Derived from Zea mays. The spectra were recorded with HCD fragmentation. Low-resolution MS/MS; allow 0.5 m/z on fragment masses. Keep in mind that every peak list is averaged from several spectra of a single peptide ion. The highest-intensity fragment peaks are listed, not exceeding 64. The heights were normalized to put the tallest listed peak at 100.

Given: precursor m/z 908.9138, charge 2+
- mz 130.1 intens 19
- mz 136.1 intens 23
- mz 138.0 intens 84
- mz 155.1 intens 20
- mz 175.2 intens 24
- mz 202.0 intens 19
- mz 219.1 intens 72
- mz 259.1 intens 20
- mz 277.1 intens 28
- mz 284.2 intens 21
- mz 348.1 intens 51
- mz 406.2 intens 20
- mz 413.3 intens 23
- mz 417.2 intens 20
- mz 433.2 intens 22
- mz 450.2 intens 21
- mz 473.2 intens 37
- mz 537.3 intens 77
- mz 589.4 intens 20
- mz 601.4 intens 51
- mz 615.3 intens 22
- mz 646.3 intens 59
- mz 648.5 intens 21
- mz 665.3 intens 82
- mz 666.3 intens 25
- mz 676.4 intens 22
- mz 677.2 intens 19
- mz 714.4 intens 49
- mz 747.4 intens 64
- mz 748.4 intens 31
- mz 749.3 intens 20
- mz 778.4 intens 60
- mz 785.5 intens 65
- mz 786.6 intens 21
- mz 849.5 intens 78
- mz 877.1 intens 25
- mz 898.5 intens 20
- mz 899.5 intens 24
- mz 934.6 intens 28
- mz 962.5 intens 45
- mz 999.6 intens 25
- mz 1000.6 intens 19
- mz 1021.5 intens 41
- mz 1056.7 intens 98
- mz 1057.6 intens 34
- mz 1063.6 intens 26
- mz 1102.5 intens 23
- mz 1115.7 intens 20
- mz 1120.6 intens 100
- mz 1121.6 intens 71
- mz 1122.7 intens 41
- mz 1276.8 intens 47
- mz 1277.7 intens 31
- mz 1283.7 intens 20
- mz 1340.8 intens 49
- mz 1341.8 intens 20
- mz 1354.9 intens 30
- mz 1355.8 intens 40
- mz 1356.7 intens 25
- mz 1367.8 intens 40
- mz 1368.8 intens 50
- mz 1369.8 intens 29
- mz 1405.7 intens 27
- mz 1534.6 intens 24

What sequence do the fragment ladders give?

The precursor at m/z 908.9138, charge 2+, has a neutral mass of 1815.813 Da.

y ladder, starting at 19.018 for water plus a proton, read from the C-terminus:
y1 175.2: +156.2 = R
y3 450.2: +275.0 = a gap, perhaps F + K/Q, or K/Q + M(+15.99)
y4 537.3: +87.1 = S
y5 665.3: +128.0 = K/Q
y6 778.4: +113.1 = L/I
y7 849.5: +71.1 = A
y8 962.5: +113.0 = L/I
y9 1063.6: +101.1 = T
y10 1120.6: +57.0 = G
y11 1283.7: +163.1 = Y
y12 1340.8: +57.1 = G
Whole peptide (MH+) minus the last y ion: 476.0 = unidentified residues

We read the b series from the N-terminus, starting from a proton (1.007):
b2 219.1: +218.1 = a gap, perhaps A + F, or A + M(+15.99), or C + D, or M + S
b3 348.1: +129.0 = E

The complement of y 1340.8 lies 128.9 from b 348.1: E

That gives [218.1 Da]EEGYGTLAL(K/Q)S[275.0 Da]R; these steps do not settle the rest. L = Leu or Ile.

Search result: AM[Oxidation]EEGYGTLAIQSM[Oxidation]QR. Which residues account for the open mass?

Gap 218.1 -> AM[Oxidation] (218.073)
Gap 275.0 -> M[Oxidation]Q (275.094)
Its calculated mass is 1815.813 Da, and the precursor gives 1815.813.

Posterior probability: 0.99
Peaks accounted for:
m/z 136.1: Imm-Y
m/z 175.2: y1
m/z 219.1: b2
m/z 348.1: b3
m/z 433.2: y3-17
m/z 450.2: y3
m/z 537.3: y4
m/z 665.3: y5
m/z 666.3: y5 isotope
m/z 778.4: y6
m/z 849.5: y7
m/z 962.5: y8
m/z 1063.6: y9
m/z 1102.5: y10-18
m/z 1120.6: y10
m/z 1121.6: y10 isotope
m/z 1283.7: y11
m/z 1340.8: y12
m/z 1341.8: y12 isotope